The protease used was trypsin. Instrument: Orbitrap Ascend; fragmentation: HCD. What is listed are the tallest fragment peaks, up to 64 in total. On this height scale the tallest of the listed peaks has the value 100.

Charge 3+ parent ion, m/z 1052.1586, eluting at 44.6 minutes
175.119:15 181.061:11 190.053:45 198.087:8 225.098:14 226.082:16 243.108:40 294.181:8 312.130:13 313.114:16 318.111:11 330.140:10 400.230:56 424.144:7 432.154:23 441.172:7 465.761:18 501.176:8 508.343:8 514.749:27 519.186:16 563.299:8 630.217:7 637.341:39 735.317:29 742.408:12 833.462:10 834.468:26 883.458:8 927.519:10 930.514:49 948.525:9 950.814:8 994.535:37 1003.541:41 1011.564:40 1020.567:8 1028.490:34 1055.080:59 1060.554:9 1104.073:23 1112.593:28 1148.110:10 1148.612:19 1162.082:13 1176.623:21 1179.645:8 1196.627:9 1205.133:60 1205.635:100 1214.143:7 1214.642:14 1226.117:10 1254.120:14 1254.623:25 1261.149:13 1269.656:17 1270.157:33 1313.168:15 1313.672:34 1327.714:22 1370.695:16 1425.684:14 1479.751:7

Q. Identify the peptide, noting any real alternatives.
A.
1. (+42.01)-M(+15.99)QNSEGGADSPASVALRPSAAAPPVPAS(+79.97)PQR | 99%

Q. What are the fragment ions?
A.
175.119: y(1)+
400.230: y(3)+
735.317: y(6)+
1028.490: y(9)+
514.749: y(9)++
1425.684: y(14)+
883.458: y(17)++
1060.554: y(21)++
1104.073: y(22)++
1254.120: y(26)++
190.053: b(1)+
318.111: b(2)+
432.154: b(3)+
519.186: b(4)+
637.341: y(6)-H3PO4+
833.462: y(8)-H3PO4+
930.514: y(9)-H3PO4+
465.761: y(9)-H3PO4++
1327.714: y(14)-H3PO4+
742.408: y(15)-H3PO4++
834.468: y(17)-H3PO4++
927.519: y(19)-H3PO4++
1011.564: y(21)-H3PO4++
1055.080: y(22)-H3PO4++
1112.593: y(23)-H3PO4++
1148.110: y(24)-H3PO4++
1176.623: y(25)-H3PO4++
1205.133: y(26)-H3PO4++
1269.656: y(27)-H3PO4++
1313.168: y(28)-H3PO4++
501.176: b(4)-H2O+
630.217: b(5)-H2O+
243.108: internal QN
294.181: internal PPV
312.130: internal QNS-H2O
330.140: internal QNS
1148.612: y(24)-H3PO4++ iso1
1205.635: y(26)-H3PO4++ iso1
1254.623: y(26)++ iso1
1270.157: y(27)-H3PO4++ iso1
1313.672: y(28)-H3PO4++ iso1

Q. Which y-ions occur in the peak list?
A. y1, y3, y6, y9, y14, y17, y21, y22 and y26.